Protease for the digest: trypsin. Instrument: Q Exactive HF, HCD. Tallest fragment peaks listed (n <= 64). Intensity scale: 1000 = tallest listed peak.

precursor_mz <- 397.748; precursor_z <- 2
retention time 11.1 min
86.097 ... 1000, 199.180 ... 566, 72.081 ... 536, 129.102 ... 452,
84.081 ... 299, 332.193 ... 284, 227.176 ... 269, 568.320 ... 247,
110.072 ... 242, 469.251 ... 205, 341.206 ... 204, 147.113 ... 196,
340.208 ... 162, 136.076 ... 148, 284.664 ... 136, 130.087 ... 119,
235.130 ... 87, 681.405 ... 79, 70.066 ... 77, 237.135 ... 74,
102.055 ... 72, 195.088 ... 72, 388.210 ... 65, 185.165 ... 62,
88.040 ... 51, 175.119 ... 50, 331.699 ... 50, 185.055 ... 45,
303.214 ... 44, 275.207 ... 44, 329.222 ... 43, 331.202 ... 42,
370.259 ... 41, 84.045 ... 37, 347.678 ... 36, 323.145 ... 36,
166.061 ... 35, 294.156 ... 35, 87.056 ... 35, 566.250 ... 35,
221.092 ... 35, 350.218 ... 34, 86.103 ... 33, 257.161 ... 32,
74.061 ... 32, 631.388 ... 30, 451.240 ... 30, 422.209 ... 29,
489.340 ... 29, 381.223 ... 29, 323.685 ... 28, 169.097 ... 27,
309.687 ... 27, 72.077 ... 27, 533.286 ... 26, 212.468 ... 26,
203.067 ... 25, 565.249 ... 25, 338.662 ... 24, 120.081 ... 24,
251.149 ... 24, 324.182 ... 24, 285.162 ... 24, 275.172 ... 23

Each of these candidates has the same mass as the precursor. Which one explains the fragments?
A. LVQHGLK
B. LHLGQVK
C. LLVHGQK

Candidate C.

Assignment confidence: confident
Labelled peaks:
72.08  imm(V)
84.05  imm(Q-NH3)
84.08  imm(K-NH3)
86.10  imm(L/I)
110.07  imm(H)
129.10  y1-H2O
130.09  y1-NH3
147.11  y1
195.09  int. HG
199.18  a2
227.18  b2
235.13  y4++
237.14  int. VH
257.16  y2-H2O
275.17  y2
284.66  y5++
294.16  int. VHG
323.15  int. HGQ
332.19  y3
341.21  y6++
350.22  int. LVH
451.24  y4-H2O
469.25  y4
568.32  y5
681.41  y6